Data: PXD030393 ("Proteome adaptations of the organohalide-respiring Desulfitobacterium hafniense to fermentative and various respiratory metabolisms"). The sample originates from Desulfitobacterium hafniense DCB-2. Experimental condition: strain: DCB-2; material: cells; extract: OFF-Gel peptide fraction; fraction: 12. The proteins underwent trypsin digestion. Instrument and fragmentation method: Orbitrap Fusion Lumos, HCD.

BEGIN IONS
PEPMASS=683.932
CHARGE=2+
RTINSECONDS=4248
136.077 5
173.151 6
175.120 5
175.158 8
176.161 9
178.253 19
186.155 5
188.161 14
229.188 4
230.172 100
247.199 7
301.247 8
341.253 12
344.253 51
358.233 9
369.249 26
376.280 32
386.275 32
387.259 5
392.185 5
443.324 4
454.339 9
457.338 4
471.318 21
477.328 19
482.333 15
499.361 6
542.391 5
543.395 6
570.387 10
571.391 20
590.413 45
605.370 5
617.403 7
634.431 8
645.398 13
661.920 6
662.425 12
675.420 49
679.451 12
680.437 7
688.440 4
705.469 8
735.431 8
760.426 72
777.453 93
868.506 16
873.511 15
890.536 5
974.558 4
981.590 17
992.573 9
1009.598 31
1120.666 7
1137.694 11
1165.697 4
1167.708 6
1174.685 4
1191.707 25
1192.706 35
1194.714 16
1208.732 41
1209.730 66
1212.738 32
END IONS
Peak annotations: 376.28 y1 | 477.33 y2 | 590.41 y3 | 868.51 y5 | 981.59 y6 | 386.28 b1 | 499.36 b2 | 662.43 b3 | 777.45 b4 | 890.54 b5 | 482.33 b2-NH3 | 645.40 b3-NH3 | 760.43 b4-NH3 | 873.51 b5-NH3 | 974.56 b6-NH3 | 634.43 a3 | 675.42 precursor-NH3++ | 392.19 internal-LYD | 136.08 immonium Y | 230.17 cleaved tag
Likeliest peptide: (+229.16)-RLYDLTK(+229.16) (high)
Intensity explained: 48% | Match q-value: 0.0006 | Protein match: Cupin 2 conserved barrel domain protein (Dhaf_4381, B8FVI4) | Residues: 4-10 | Taxon: Desulfitobacterium hafniense | Measured neutral mass: 1365.849 Da